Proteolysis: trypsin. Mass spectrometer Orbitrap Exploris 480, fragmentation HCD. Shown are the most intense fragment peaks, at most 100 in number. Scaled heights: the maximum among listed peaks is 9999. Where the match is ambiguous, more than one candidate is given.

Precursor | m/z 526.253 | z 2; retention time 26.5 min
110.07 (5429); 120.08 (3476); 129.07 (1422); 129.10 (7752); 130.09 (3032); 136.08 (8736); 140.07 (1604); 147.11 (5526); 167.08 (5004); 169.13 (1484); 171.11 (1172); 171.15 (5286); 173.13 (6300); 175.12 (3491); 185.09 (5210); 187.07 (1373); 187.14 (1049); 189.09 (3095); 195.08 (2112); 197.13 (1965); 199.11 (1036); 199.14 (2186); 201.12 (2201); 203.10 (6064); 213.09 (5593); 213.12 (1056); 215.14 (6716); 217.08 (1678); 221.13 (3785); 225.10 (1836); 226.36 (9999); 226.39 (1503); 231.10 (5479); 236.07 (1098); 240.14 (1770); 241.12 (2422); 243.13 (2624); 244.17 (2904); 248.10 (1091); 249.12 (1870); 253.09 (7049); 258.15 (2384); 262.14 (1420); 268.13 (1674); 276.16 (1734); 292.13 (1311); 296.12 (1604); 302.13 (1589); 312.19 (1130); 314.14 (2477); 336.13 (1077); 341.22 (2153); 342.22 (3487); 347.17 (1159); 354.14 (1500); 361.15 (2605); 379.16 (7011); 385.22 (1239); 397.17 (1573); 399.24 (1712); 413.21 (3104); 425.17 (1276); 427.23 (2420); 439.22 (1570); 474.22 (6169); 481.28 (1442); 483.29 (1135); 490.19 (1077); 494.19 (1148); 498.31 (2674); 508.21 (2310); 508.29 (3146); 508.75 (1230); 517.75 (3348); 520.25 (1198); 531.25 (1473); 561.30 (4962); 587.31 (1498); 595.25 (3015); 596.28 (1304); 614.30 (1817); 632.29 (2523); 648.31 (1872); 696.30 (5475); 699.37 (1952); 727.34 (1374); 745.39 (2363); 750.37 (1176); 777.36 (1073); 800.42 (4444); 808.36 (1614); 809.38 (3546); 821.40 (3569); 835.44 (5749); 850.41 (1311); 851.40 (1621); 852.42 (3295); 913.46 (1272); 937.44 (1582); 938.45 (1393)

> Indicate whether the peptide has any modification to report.
No.

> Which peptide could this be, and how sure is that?
TEAYLPDDK - almost certain

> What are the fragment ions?
y1-H2O = 129.10, y1-NH3 = 130.09, immonium Y = 136.08, y1 = 147.11, a2 = 203.10, b2-H2O = 213.09, b2 = 231.10, y2 = 262.14, b3 = 302.13, y4 = 474.22, y5 = 587.31, y6 = 750.37, y7 = 821.40

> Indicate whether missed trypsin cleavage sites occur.
None were missed.

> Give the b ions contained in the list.
b2 and b3.

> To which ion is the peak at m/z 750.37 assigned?
The ion observed at m/z 750.37 is y6. It represents the last 6 residues (YLPDDK), charge 1+.

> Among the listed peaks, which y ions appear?
y1, y2, y4, y5, y6 and y7.